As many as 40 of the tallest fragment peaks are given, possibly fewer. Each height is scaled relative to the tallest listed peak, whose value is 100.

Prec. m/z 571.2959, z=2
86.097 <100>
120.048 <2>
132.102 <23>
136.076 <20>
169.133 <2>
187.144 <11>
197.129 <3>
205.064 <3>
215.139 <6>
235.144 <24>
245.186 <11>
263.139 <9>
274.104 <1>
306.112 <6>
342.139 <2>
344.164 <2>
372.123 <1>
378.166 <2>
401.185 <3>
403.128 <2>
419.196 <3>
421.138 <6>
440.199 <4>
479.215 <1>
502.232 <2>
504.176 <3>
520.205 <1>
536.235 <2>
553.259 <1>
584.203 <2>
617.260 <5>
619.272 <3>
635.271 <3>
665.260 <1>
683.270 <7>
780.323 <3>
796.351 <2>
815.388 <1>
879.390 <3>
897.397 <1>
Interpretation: VYDTGM(ox)ITIL
Match confidence: confident
Molecular formula: C51H84N10O17S
Theoretical neutral mass: 1140.5737 Da
Mass error: +3.1 ppm
Bonds covered: 8 of 9
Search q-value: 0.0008
From protein: Pyrophosphate--fructose 6-phosphate 1-phosphotransferase (pfp, A3DCA6)
Residues: 177-186
Peptide ends: one end was not made by the enzyme
Stretches of unproven order: V1-Y2
What each peak is: immonium L/I 86.10; y1 132.10; immonium Y 136.08; int IT-CO 187.14; int IT-H2O 197.13; int GM(ox) 205.06; int IT 215.14; a2 235.14; y2 245.19; b2 263.14; int DTG 274.10; int TGM(ox) 306.11; b3 378.17; int TGM(ox)I 419.20; int DTGM(ox) 421.14; b4 479.22; b5 536.24; b6-CH4SO 619.27; b6-H2O 665.26; b6 683.27; b7 796.35; b8-H2O 879.39; b8 897.40

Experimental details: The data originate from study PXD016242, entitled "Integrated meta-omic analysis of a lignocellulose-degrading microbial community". Recorded for this sample: organism: SEM1b microbial consortium (Ruminiclostridium thermocellum, Coprothermobacter proteolyticus, Methanothermobacter thermautotrophicus and others); material: cells from culture; medium: spruce cellulose medium; time: 38 h. Digest: trypsin. Spectra from Q Exactive, fragmentation method HCD.